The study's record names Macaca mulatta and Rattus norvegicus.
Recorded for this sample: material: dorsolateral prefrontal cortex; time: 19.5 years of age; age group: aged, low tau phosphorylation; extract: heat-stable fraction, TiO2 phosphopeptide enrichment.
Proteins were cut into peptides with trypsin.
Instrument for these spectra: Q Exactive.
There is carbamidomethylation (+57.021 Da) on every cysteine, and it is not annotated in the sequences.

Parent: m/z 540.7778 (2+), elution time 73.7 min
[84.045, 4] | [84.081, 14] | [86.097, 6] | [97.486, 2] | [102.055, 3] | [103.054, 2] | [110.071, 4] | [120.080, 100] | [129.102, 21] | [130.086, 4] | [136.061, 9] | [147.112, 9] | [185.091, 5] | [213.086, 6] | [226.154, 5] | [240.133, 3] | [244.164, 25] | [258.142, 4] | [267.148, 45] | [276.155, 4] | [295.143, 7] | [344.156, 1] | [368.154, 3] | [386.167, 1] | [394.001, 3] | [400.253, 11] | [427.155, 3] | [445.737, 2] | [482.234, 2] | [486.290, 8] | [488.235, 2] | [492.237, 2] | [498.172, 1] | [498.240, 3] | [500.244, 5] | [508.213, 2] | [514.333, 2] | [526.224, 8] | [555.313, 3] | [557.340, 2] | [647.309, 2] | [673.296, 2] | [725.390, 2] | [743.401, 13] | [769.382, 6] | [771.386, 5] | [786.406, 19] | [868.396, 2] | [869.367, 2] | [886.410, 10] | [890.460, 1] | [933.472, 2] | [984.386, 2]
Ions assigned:
120.080 → immonium F
267.148 → a2
244.164 → y2
129.102 → y1-H2O
786.406 → y8
84.081 → immonium K-NH3
400.253 → y4
147.112 → y1
295.143 → b2
769.382 → y8-NH3
226.154 → y2-H2O
130.086 → y1-NH3
933.472 → y9
557.340 → y5
Potential peptides:
1) FFGGDR(+0.98)GVPK, 90%
PTMs: citrullination on R6; Chemical formula: C50H73N13O14; Calculated monoisotopic mass: 1079.5400 Da; Precursor mass error: +1.0 ppm; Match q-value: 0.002; Measured neutral mass: 1079.541 Da; Order not fixed by the main ion series: G3-D5, G7-V8